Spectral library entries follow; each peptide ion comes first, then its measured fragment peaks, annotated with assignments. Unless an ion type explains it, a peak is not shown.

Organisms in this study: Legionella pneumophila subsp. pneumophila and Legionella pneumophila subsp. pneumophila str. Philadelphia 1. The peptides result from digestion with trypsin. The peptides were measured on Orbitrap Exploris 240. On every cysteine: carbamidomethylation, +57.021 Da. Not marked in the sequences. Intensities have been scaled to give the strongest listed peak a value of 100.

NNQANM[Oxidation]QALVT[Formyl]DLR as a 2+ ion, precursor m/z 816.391
175.119 / 18 y1
200.104 / 7 int(QA)
212.067 / 20 b2-NH3
229.093 / 30 b2
243.108 / 6 int(NQ)
288.202 / 100 y2
314.147 / 6 int(NQA)
339.143 / 6 b3-H2O
340.123 / 28 b3-NH3
357.151 / 34 b3
403.230 / 11 y3
411.162 / 12 b4-NH3
428.187 / 21 b4
461.183 / 6 int(QANM[Oxidation])
514.262 / 8 y4-H2O
532.274 / 24 y4
631.342 / 38 y5
693.343 / 10 y12-H2O++
744.426 / 46 y6
926.498 / 12 y8-NH3
943.520 / 36 y8
1026.563 / 21 y9-CH4SO
1090.551 / 15 y9
1140.600 / 41 y10-CH4SO
1187.579 / 8 y10-NH3
1204.603 / 32 y10
1211.639 / 36 y11-CH4SO
1275.639 / 28 y11
Match confidence: 0.90